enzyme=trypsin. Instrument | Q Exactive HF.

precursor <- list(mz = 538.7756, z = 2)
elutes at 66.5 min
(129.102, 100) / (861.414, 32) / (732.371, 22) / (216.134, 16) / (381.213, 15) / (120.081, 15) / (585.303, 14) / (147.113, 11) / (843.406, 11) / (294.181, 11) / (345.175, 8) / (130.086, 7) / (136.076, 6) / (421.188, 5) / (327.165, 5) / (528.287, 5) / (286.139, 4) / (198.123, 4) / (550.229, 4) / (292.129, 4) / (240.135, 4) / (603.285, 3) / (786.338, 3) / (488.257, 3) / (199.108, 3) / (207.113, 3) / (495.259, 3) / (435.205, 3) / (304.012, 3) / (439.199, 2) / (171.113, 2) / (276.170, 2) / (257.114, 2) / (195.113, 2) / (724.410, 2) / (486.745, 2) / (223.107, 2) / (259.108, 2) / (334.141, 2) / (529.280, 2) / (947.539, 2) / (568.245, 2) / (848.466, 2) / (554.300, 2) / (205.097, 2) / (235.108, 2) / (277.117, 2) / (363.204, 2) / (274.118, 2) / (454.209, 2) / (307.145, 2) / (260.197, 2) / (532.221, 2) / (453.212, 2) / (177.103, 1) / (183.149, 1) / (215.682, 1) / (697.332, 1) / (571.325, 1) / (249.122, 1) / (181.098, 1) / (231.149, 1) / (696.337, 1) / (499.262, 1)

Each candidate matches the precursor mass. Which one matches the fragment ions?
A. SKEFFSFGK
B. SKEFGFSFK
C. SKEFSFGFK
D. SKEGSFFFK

Pick B, SKEFGFSFK.

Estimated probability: 0.99
Peaks accounted for: {"Imm-F": 120.081, "y1-H2O": 129.102, "y1-NH3": 130.086, "y1": 147.113, "int FG-CO": 177.103, "b2-H2O": 198.123, "b2-NH3": 199.108, "int FG": 205.097, "int FS-CO": 207.113, "b2": 216.134, "int FS": 235.108, "int EF-CO": 249.122, "int EF-H2O": 259.108, "int GFS-H2O": 274.118, "y2-H2O": 276.170, "int EF": 277.117, "int GFS": 292.129, "y2": 294.181, "b3-H2O": 327.165, "int EFG": 334.141, "b3": 345.175, "y3-H2O": 363.204, "y3": 381.213, "int FGFS": 439.199, "y8-NH3 2+": 486.745, "y8 2+": 495.259, "y4": 528.287, "y5": 585.303, "b6": 696.337, "y6": 732.371, "y7-H2O": 843.406, "y7": 861.414}